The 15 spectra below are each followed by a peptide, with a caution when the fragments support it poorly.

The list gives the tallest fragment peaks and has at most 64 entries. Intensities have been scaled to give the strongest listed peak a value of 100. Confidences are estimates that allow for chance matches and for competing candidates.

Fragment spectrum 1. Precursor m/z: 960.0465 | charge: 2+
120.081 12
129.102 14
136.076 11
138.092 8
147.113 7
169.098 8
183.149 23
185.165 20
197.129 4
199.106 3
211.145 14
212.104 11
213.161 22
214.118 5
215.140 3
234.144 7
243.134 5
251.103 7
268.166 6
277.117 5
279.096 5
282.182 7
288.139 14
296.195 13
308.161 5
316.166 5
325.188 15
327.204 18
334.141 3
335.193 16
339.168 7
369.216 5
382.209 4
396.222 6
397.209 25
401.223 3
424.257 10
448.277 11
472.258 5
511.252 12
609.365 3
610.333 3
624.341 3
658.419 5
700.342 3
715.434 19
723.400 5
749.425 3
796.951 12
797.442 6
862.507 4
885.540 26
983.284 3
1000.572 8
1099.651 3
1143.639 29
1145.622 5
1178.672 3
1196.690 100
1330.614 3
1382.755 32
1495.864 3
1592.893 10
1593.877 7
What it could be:
#1 IVNPLGQ(deam)PVDGLGPILTSK - fairly confident, 95%
Fragment annotation:
| m/z | ion |
|---|---|
| 129.102 | y1-H2O |
| 147.113 | y1 |
| 183.149 | int(PL-CO) |
| 185.165 | a2 |
| 197.129 | int(PV) |
| 211.145 | int(PL) |
| 212.104 | int(NP) |
| 213.161 | b2 |
| 214.118 | int(VN) |
| 215.140 | int(LT) |
| 234.144 | y2 |
| 268.166 | int(PLG) |
| 325.188 | int(NPL) |
| 327.204 | b3 |
| 335.193 | y3 |
| 382.209 | int(NPLG) |
| 397.209 | int(PLGQ(deam)) |
| 424.257 | b4 |
| 448.277 | y4 |
| 658.419 | y6 |
| 715.434 | y7 |
| 723.400 | b7 |
| 796.951 | y16(2+) |
| 885.540 | y9 |
| 1000.572 | y10 |
| 1099.651 | y11 |
| 1178.672 | y12-H2O |
| 1196.690 | y12 |
| 1382.755 | y14 |
| 1592.893 | y16 |

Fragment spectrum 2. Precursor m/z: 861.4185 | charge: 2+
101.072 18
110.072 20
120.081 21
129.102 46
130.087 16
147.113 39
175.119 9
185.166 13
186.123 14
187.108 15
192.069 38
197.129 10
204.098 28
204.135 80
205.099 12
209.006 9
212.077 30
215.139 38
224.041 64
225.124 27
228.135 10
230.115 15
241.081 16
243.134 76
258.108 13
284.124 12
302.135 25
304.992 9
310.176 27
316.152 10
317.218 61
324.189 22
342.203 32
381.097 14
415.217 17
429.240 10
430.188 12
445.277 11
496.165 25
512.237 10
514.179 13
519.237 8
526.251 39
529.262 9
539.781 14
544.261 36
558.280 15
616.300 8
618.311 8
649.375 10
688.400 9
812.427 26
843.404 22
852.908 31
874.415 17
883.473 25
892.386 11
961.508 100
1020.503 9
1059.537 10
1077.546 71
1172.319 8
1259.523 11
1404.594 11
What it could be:
#1 QEDGTIGHAYGFQLGK picked at isotope +1 - confident, 99%
Fragment annotation:
| m/z | ion |
|---|---|
| 101.072 | a1 |
| 110.072 | H immonium |
| 120.081 | F immonium |
| 129.102 | y1-H2O |
| 130.087 | y1-NH3 |
| 147.113 | y1 |
| 186.123 | y2-H2O |
| 187.108 | y2-NH3 |
| 204.135 | y2 |
| 230.115 | a2 |
| 241.081 | b2-NH3 |
| 258.108 | b2 |
| 317.218 | y3 |
| 445.277 | y4 |
| 514.179 | b5-NH3 |
| 812.427 | y7 |
| 883.473 | y8 |
| 892.386 | b9-NH3 |
| 1077.546 | y10 |
| 1259.523 | b12-NH3 |

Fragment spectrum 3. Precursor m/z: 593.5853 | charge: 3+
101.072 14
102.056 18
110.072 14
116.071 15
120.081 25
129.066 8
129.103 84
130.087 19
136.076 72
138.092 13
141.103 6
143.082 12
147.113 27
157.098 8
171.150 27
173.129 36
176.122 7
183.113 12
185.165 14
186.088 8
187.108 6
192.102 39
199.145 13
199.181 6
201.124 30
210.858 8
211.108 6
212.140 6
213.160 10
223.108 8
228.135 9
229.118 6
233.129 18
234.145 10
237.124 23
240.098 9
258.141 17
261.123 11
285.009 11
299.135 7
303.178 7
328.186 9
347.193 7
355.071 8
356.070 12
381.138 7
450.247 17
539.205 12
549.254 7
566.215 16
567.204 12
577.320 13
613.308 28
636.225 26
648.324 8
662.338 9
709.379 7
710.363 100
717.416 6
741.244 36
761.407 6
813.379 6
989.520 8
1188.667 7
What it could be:
#1 LNEADC(pam)EQAPYFQR, carrying an aluminium ion in place of three protons (+23.958 Da) at an undetermined site - tentative, 40%
Fragment annotation:
| m/z | ion |
|---|---|
| 101.072 | Q immonium |
| 102.056 | E immonium |
| 120.081 | F immonium |
| 136.076 | Y immonium |
| 211.108 | b2-NH3 |
| 228.135 | b2 |
| 303.178 | y2 |
| 381.138 | b3 |
| 450.247 | y3 |
| 539.205 | a5 |
| 567.204 | b5 |
| 613.308 | y4 |
| 710.363 | y5 |
| 741.244 | b6 |

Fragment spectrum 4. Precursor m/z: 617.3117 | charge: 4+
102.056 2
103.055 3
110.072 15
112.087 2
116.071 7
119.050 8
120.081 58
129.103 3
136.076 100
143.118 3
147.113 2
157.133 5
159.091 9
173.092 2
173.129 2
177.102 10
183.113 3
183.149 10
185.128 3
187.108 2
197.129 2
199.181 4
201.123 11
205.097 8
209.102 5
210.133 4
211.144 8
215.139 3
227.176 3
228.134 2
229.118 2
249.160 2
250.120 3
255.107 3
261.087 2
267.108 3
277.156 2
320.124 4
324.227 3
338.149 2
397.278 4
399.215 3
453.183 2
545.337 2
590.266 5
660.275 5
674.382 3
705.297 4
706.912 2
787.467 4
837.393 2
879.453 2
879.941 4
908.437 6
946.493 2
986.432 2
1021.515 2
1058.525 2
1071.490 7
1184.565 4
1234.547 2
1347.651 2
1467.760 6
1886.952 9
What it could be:
#1 FGFDIEDDDIRNE(me)VLEELRK - doubtful, 20%
#2 FGFDIEDDDIR(me)NEVLEELRK - doubtful, 15%
Same sequence; the site is what is uncertain.
Fragment annotation for the first candidate:
| m/z | ion |
|---|---|
| 102.056 | E immonium |
| 112.087 | R-NH3 immonium |
| 120.081 | F immonium |
| 129.103 | y1-H2O |
| 147.113 | y1 |
| 177.102 | a2 |
| 205.097 | b2 |
| 320.124 | int(GFD) |
| 545.337 | y4 |
| 674.382 | y5 |
| 706.912 | y11(2+) |
| 787.467 | y6 |
| 879.453 | y14(2+) |
| 1886.952 | y15 |

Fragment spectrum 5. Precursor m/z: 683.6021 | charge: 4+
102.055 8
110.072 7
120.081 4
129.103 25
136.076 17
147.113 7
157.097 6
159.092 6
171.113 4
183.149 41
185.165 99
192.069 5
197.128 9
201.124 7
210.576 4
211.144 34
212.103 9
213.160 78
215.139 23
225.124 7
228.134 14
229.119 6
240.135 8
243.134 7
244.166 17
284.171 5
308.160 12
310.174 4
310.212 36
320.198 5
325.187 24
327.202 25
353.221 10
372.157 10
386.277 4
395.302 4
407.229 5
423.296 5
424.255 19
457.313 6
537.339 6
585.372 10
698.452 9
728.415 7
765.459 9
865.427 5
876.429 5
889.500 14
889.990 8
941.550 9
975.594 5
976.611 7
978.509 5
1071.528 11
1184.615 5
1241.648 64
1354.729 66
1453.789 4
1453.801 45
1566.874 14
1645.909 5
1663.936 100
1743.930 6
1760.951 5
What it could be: none found

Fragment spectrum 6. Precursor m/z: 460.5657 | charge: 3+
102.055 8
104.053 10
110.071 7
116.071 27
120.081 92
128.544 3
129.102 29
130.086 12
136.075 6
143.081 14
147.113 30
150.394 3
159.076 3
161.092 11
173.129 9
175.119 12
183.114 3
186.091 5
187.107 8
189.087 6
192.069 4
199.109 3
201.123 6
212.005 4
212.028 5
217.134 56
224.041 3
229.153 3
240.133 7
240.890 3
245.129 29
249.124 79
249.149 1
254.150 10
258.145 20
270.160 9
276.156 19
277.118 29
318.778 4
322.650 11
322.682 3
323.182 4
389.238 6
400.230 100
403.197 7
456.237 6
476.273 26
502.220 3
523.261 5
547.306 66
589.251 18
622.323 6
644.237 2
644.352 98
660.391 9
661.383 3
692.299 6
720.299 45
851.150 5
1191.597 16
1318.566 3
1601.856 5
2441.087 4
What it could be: no reliable match

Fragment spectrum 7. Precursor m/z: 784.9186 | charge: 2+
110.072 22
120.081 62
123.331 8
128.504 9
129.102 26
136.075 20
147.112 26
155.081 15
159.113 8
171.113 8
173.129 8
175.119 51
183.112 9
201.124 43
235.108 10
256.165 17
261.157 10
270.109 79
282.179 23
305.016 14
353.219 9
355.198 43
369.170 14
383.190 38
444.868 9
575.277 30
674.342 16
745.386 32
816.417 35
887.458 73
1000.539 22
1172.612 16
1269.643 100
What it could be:
#1 LSVPGDIAAAVAE(me)ADR - tentative, 50%
#2 LSVPGDIAAAVAEAD(me)R - doubtful, 35%
Same sequence; the site is what is uncertain.
Fragment annotation for the first candidate:
| m/z | ion |
|---|---|
| 155.081 | int(PG) |
| 171.113 | int(AV) |
| 173.129 | a2 |
| 175.119 | y1 |
| 183.112 | b2-H2O |
| 201.124 | b2 |
| 256.165 | int(IAA) |
| 270.109 | int(PGD) |
| 282.179 | b3-H2O |
| 383.190 | int(PGDI) |
| 575.277 | y5 |
| 674.342 | y6 |
| 745.386 | y7 |
| 816.417 | y8 |
| 887.458 | y9 |
| 1000.539 | y10 |
| 1269.643 | y13 |

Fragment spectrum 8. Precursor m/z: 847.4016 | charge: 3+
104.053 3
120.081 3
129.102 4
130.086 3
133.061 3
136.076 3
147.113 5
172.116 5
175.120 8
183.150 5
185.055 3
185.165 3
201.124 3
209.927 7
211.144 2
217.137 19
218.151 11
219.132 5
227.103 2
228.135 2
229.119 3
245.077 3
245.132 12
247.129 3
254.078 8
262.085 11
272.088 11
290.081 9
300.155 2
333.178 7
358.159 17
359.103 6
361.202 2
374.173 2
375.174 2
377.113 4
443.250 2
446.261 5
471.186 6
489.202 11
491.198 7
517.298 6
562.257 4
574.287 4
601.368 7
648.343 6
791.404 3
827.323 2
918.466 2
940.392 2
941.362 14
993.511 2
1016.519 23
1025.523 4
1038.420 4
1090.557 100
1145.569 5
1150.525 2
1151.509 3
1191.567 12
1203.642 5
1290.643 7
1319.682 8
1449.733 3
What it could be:
#1 DC(pam)SIAEINPLVVTGDGNVMALDAK and an aluminium ion in place of three protons (+23.958 Da), position not fixed by the fragments - tentative, 40%
Fragment annotation:
| m/z | ion |
|---|---|
| 104.053 | M immonium |
| 129.102 | y1-H2O |
| 130.086 | y1-NH3 |
| 147.113 | y1 |
| 201.124 | y2-NH3 |
| 218.151 | y2 |
| 262.085 | a2 |
| 290.081 | b2 |
| 300.155 | int(ALD) |
| 333.178 | y3 |
| 359.103 | b3-H2O |
| 377.113 | b3 |
| 446.261 | y4 |
| 517.298 | y5 |
| 648.343 | y6 |
| 827.323 | b7 |
| 918.466 | y9 |
| 941.362 | b8 |
| 1038.420 | b9 |
| 1151.509 | b10 |
| 1191.567 | y12 |
| 1290.643 | y13 |

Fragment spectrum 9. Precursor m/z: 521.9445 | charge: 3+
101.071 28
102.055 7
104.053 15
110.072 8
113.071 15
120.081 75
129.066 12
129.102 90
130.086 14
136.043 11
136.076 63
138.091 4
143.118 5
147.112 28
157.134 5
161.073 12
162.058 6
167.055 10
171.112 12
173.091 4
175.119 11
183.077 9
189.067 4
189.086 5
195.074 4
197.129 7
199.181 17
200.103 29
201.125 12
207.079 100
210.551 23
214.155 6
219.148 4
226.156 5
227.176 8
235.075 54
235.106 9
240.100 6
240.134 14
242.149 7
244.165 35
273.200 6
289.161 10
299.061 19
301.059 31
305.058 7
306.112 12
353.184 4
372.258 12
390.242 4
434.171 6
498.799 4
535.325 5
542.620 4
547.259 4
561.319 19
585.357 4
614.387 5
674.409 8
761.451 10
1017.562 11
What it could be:
#1 M(diox)AAQIGAQFLEKPK - fairly confident, 85%
Fragment annotation:
| m/z | ion |
|---|---|
| 101.071 | Q immonium |
| 102.055 | E immonium |
| 104.053 | M immonium |
| 120.081 | F immonium |
| 129.066 | int(GA) |
| 129.102 | y1-H2O |
| 130.086 | y1-NH3 |
| 136.043 | a1 |
| 143.118 | int(IG-CO) |
| 147.112 | y1 |
| 171.112 | int(IG) |
| 200.103 | int(AQ) |
| 207.079 | a2 |
| 226.156 | y2-H2O |
| 235.075 | b2 |
| 242.149 | y4-H2O(2+) |
| 244.165 | y2 |
| 306.112 | b3 |
| 372.258 | y3 |
| 434.171 | b4 |
| 547.259 | b5 |
| 614.387 | y5 |
| 761.451 | y6 |
| 1017.562 | y9 |

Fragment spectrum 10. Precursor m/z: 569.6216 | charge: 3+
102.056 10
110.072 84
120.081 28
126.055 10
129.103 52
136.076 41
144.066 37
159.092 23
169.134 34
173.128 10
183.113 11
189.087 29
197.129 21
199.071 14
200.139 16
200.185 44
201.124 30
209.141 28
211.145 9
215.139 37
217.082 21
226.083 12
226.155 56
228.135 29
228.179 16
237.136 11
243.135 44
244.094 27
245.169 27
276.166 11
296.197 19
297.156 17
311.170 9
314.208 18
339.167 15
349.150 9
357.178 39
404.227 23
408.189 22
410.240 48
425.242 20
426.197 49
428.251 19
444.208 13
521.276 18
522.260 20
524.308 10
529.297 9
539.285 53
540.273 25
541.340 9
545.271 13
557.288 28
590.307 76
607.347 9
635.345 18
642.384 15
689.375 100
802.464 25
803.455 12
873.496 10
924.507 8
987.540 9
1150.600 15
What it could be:
#1 DTGSPVYNAIVWQSR(me) - fairly confident, 85%
Fragment annotation:
| m/z | ion |
|---|---|
| 136.076 | Y immonium |
| 159.092 | W immonium |
| 189.087 | a2 |
| 199.071 | b2-H2O |
| 217.082 | b2 |
| 276.166 | y2 |
| 349.150 | int(YNA) |
| 404.227 | y3 |
| 428.251 | y7-H2O(2+) |
| 545.271 | int(PVYNA) |
| 590.307 | y4 |
| 689.375 | y5 |
| 802.464 | y6 |
| 873.496 | y7 |
| 987.540 | y8 |
| 1150.600 | y9 |

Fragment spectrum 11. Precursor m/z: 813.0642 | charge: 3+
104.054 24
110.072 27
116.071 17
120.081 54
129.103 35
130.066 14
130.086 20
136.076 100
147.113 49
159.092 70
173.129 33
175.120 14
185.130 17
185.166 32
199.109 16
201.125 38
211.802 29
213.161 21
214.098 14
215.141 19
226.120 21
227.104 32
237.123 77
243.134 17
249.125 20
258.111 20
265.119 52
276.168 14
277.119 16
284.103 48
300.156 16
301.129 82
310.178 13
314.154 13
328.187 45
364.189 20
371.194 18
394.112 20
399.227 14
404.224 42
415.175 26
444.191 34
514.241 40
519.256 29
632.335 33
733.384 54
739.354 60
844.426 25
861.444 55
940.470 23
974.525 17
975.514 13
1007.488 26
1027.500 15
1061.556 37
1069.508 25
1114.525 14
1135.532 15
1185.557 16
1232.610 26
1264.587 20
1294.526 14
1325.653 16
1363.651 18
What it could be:
#1 YHNVPGAPEFTYSIQTIDQSR(me) - tentative, 55%
#2 YHNVPGAPEFTYSIQTID(me)QSR - doubtful, 20%
Same sequence; the site is what is uncertain.
Fragment annotation for the first candidate:
| m/z | ion |
|---|---|
| 110.072 | H immonium |
| 120.081 | F immonium |
| 136.076 | Y immonium |
| 226.120 | int(PGA) |
| 276.168 | y2 |
| 301.129 | b2 |
| 364.189 | int(YSI) |
| 404.224 | y3 |
| 415.175 | b3 |
| 514.241 | b4 |
| 519.256 | y4 |
| 632.335 | y5 |
| 733.384 | y6 |
| 739.354 | b7 |
| 844.426 | y7-NH3 |
| 861.444 | y7 |
| 974.525 | y8 |
| 1061.556 | y9 |
| 1325.653 | y11 |

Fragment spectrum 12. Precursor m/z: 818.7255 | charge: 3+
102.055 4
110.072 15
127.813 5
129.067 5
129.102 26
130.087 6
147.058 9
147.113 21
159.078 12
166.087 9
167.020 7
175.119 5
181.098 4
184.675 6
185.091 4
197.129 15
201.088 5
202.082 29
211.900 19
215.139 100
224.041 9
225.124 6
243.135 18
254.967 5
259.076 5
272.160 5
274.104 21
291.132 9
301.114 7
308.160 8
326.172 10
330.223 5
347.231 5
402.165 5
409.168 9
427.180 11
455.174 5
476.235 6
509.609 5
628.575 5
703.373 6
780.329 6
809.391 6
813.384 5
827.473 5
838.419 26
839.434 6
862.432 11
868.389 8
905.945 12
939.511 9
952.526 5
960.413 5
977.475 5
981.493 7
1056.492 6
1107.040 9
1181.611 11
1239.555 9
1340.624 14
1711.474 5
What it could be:
#1 EITGDQSVNGITYVDRETGEE(me)K - doubtful, 35%
Fragment annotation:
| m/z | ion |
|---|---|
| 102.055 | a1 |
| 129.102 | y1-H2O |
| 130.087 | y1-NH3 |
| 147.113 | y1 |
| 215.139 | a2 |
| 225.124 | b2-H2O |
| 243.135 | b2 |
| 272.160 | y2-H2O |
| 274.104 | int(TGD) |
| 301.114 | int(GDQ) |
| 326.172 | b3-H2O |
| 402.165 | int(TGDQ) |
| 476.235 | y4 |
| 862.432 | y7 |
| 905.945 | y16(2+) |
| 1340.624 | y11 |

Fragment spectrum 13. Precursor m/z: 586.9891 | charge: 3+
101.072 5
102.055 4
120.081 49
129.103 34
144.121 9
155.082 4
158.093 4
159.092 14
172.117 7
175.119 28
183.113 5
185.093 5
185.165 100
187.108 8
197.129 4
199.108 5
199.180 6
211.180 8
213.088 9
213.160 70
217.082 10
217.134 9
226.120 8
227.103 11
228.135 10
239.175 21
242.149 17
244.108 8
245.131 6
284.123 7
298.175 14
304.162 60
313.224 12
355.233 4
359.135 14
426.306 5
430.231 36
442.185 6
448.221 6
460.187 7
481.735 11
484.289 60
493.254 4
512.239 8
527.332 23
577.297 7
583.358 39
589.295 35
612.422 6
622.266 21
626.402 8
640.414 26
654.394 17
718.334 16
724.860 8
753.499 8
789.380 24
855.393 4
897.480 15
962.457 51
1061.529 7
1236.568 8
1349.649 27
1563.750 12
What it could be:
#1 TRGVIILTDPDFPGEK picked at isotope +1 - fairly confident, 85%
Fragment annotation:
| m/z | ion |
|---|---|
| 102.055 | E immonium |
| 120.081 | F immonium |
| 129.103 | y1-H2O |
| 158.093 | b3(2+) |
| 430.231 | y4 |
| 527.332 | b5 |
| 577.297 | y5 |
| 612.422 | a6 |
| 640.414 | b6 |
| 753.499 | b7 |
| 789.380 | y7 |

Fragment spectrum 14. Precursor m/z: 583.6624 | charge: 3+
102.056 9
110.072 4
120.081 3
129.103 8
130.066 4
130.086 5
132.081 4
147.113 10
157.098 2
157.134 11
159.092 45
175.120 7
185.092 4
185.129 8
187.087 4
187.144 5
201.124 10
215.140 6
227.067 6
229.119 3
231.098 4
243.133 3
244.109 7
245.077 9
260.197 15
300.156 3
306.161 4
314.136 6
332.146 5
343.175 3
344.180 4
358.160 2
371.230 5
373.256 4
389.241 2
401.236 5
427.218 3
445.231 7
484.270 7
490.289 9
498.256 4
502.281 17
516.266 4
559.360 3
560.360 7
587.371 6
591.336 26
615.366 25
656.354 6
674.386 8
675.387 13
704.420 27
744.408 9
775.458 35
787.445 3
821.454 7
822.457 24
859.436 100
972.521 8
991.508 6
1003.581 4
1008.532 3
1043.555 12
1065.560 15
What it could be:
#1 RMITIEDIALTTEIK picked at isotope +2 - confident, 99%
Fragment annotation:
| m/z | ion |
|---|---|
| 102.056 | E immonium |
| 129.103 | y1-H2O |
| 130.086 | y1-NH3 |
| 147.113 | y1 |
| 157.134 | int(IA-CO) |
| 185.129 | int(IA) |
| 187.144 | int(IT-CO) |
| 201.124 | b3(2+) |
| 215.140 | int(IT) |
| 227.067 | int(ED-H2O) |
| 229.119 | int(DI) |
| 231.098 | int(TE) |
| 243.133 | b4-NH3(2+) |
| 245.077 | int(ED) |
| 260.197 | y2 |
| 300.156 | int(DIA) |
| 314.136 | int(TTE-H2O) |
| 332.146 | int(TTE) |
| 344.180 | int(TIE) |
| 358.160 | int(IED) |
| 371.230 | y3-H2O |
| 389.241 | y3 |
| 401.236 | b3 |
| 445.231 | int(LTTE) |
| 484.270 | b4-H2O |
| 490.289 | y4 |
| 502.281 | b4 |
| 587.371 | a5 |
| 591.336 | y5 |
| 615.366 | b5 |
| 704.420 | y6 |
| 744.408 | b6 |
| 775.458 | y7 |
| 859.436 | b7 |
| 972.521 | b8 |
| 1043.555 | b9 |

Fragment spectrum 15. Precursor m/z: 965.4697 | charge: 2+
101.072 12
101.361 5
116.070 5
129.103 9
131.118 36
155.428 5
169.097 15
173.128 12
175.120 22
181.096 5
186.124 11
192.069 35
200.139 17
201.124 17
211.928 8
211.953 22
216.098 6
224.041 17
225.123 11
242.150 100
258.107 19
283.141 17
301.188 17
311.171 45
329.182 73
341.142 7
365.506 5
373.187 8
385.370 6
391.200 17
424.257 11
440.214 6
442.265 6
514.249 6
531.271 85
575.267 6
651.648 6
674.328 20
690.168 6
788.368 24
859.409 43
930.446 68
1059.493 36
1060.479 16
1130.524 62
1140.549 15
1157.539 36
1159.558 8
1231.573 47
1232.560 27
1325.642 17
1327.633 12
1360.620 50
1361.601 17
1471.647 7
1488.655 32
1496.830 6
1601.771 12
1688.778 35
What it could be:
#1 LQSLQETAEAANE(me)PMQR - fairly confident, 90%
Fragment annotation:
| m/z | ion |
|---|---|
| 101.072 | Q immonium |
| 173.128 | int(SL-CO) |
| 175.120 | y1 |
| 201.124 | int(SL) |
| 216.098 | int(QS) |
| 225.123 | b2-NH3 |
| 242.150 | b2 |
| 258.107 | int(QE) |
| 301.188 | a3 |
| 311.171 | b3-H2O |
| 329.182 | b3 |
| 424.257 | b4-H2O |
| 442.265 | b4 |
| 514.249 | y4-NH3 |
| 531.271 | y4 |
| 674.328 | y5 |
| 788.368 | y6 |
| 859.409 | y7 |
| 930.446 | y8 |
| 1059.493 | y9 |
| 1130.524 | y10 |
| 1231.573 | y11 |
| 1360.620 | y12 |
| 1471.647 | y13-NH3 |
| 1601.771 | y14 |
| 1688.778 | y15 |

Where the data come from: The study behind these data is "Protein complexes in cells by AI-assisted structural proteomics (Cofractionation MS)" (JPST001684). Organism: Bacillus subtilis subsp. subtilis str. 168. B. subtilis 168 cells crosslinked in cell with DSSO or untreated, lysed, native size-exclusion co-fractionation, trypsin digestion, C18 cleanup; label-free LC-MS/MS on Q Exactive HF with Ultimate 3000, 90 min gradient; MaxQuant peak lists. The proteins were cleaved with trypsin.